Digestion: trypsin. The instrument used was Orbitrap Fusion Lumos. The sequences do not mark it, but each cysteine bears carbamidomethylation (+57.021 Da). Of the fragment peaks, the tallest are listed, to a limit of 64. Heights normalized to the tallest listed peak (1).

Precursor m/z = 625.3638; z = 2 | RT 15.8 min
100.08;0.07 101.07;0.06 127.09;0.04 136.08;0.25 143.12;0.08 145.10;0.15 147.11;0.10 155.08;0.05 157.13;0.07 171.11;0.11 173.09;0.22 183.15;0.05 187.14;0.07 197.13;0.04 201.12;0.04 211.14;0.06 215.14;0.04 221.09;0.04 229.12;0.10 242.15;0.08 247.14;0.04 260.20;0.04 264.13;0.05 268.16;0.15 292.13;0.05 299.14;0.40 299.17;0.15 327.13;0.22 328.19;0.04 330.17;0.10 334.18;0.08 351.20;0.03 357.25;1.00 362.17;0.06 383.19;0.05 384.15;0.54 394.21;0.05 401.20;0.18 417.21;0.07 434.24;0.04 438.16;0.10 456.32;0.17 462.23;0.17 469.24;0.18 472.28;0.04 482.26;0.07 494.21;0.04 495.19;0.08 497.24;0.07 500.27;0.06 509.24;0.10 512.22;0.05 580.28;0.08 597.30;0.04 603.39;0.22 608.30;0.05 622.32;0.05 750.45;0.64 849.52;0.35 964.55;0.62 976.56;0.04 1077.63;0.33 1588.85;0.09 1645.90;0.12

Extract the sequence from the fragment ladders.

The precursor's neutral mass is 1248.713 Da, given m/z 625.3638 and charge 2+.

The y series goes from the C-terminus, and its starting value is water plus a proton (19.018):
y1 147.11: +128.09 = K
y2 260.20: +113.09 = L/I
y3 357.25: +97.05 = P
y4 456.32: +99.07 = V
y5 603.39: +147.07 = F
y6 750.45: +147.06 = F
y7 849.52: +99.07 = V
y8 964.55: +115.03 = D
y9 1077.63: +113.08 = L/I
From the last y ion to the intact peptide (MH+): 172.09 = possibly A + T

b series (read from the N-terminus; start 1.007, a proton):
b2 173.09: +172.08 = possibly A + T
b4 401.20: +228.11 = possibly D + L/I, or E + V, or M + P
b5 500.27: +99.07 = V

What the steps support is <gap 172.08>LDVFFVPLK; they leave the rest open. Leu and Ile weigh the same, so both are written L.

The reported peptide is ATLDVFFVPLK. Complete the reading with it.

172.08 = AT (calculated 172.085)
The peptide's calculated mass is 1248.712 Da.

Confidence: almost certain
Peaks accounted for: 147.11 -> y1, 260.20 -> y2, 357.25 -> y3, 456.32 -> y4, 603.39 -> y5, 750.45 -> y6, 849.52 -> y7, 964.55 -> y8, 1077.63 -> y9, 173.09 -> b2, 401.20 -> b4, 500.27 -> b5, 155.08 -> b2-H2O, 268.16 -> b3-H2O, 383.19 -> b4-H2O, 482.26 -> b5-H2O, 145.10 -> a2, 472.28 -> a5, 183.15 -> internal-PL-CO, 187.14 -> internal-TL-CO, 197.13 -> internal-VP, 201.12 -> internal-LD-CO, 211.14 -> internal-PL, 215.14 -> internal-TL, 229.12 -> internal-LD, 247.14 -> internal-VF, 328.19 -> internal-LDV, 330.17 -> internal-TLD, 362.17 -> internal-DVF, 394.21 -> internal-VFF, 509.24 -> internal-DVFF